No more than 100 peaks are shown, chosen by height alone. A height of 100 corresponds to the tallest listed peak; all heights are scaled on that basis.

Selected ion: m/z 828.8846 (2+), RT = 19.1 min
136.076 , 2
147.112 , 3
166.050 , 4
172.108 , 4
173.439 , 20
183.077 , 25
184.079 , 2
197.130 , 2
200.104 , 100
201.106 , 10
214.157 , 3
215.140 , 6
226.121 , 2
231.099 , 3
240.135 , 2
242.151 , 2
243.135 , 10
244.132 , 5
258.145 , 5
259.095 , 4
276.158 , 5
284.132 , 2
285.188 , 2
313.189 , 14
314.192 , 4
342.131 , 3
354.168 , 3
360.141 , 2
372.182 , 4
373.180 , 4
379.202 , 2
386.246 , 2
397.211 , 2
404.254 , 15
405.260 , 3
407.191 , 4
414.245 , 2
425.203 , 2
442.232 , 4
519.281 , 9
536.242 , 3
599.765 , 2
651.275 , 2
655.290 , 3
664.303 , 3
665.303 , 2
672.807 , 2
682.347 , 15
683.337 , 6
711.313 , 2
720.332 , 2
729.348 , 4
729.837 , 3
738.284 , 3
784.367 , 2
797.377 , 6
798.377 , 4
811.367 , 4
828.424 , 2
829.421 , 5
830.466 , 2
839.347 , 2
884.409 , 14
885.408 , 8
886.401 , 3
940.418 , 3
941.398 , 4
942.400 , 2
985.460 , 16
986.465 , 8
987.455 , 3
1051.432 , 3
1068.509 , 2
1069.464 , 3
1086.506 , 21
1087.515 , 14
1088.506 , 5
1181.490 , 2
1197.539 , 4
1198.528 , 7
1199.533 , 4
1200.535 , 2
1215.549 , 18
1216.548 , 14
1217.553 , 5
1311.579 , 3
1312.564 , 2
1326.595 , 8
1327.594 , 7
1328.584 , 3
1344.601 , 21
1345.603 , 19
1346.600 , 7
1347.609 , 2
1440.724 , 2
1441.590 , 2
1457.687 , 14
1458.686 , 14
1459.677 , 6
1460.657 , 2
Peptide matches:
1) AQIEETTSDYDKEK, firm
Elemental formula: C69H109N17O30
Intensity explained: 82%
Protein match: Chaperonin GroEL (groL, D5RAT3)
Protein positions: 349-362
Protein's organism: Fusobacterium nucleatum
Observed mass: 1655.755 Da
Assignments: 147.112 (y1+); 276.158 (y2+); 404.254 (y3+); 519.281 (y4+); 682.347 (y5+); 797.377 (y6+); 884.409 (y7+); 985.460 (y8+); 1086.506 (y9+); 1215.549 (y10+); 1344.601 (y11+); 672.807 (y11++); 1457.687 (y12+); 729.348 (y12++); 200.104 (b2+); 313.189 (b3+); 442.232 (b4+); 258.145 (y2-H2O+); 386.246 (y3-H2O+); 1068.509 (y9-H2O+); 1069.464 (y9-NH3+); 1197.539 (y10-H2O+); 1198.528 (y10-NH3+); 599.765 (y10-NH3++); 1326.595 (y11-H2O+); 720.332 (y12-H2O++); 784.367 (y13-H2O++); 183.077 (b2-NH3+); 425.203 (b4-NH3+); 655.290 (b6-NH3+); 172.108 (a2+); 285.188 (a3+); 214.157 (internal QI-CO); 215.140 (internal IE-CO); 231.099 (internal ET); 242.151 (internal QI); 243.135 (internal IE); 244.132 (internal DK); 259.095 (internal EE); 342.131 (internal EET-H2O); 354.168 (internal IEE-H2O); 360.141 (internal EET); 372.182 (internal IEE); 536.242 (internal YDKE); 136.076 (Imm-Y); 184.079 (b2-NH3+ iso1); 201.106 (b2+ iso1); 314.192 (b3+ iso1); 405.260 (y3+ iso1); 798.377 (y6+ iso1); 885.408 (y7+ iso1); 986.465 (y8+ iso1); 1087.515 (y9+ iso1); 1199.533 (y10-NH3+ iso1); 1200.535 (y10-NH3+ iso2); 1216.548 (y10+ iso1); 1217.553 (y10+ iso2); 1327.594 (y11-H2O+ iso1); 1345.603 (y11+ iso1); 1346.600 (y11+ iso2); 1347.609 (y11+ iso3); 1458.686 (y12+ iso1); 1459.677 (y12+ iso2)

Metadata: Sample: Fusobacterium nucleatum subsp. nucleatum ATCC 23726. Sample details: strain: ATCC 23726. Digest: trypsin. Mass spectrometer Orbitrap Fusion, fragmentation HCD.